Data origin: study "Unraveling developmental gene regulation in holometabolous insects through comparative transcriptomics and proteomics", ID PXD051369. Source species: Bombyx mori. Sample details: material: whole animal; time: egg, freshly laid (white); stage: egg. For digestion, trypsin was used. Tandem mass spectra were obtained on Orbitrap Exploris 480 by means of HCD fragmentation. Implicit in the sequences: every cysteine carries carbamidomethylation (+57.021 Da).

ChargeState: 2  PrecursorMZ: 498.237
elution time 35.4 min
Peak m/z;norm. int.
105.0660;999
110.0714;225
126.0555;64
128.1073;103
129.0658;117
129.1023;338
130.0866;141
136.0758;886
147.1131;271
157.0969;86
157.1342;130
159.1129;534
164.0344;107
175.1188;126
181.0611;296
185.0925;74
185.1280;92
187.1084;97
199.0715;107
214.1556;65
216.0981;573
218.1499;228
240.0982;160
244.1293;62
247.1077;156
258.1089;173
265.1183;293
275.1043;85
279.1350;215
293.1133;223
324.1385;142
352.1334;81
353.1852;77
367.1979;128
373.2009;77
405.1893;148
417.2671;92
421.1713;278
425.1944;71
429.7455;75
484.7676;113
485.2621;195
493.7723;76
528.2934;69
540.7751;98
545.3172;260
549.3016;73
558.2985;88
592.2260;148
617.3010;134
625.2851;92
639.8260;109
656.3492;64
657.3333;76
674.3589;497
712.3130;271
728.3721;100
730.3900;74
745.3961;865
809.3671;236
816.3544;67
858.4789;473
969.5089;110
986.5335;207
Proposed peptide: SVPSYEDAK - confident, 99%
Elemental formula: C43H66N10O17; Monoisotopic mass: 994.4607 Da; Intensity explained: 27%; Bond coverage: 5 of 8; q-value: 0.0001; Taxon: Bombyx mori; Measured neutral mass: 994.459 Da
Annotated peaks:
y1-H2O 129.1023
y1-NH3 130.0866
immonium Y 136.0758
y1 147.1131
a2 159.1129
b2 187.1084
y2 218.1499
b4-H2O 353.1852
y7++ 405.1893
int(PSYED) 592.2260
y5 625.2851
y6 712.3130
y7 809.3671
Looks chimeric with: SQYEQLAEQNRK/3 at m/z 498.58, with b2 216.0981, y4 545.3172, y5 674.3589, y6 745.3961, y7 858.4789, y8 986.5335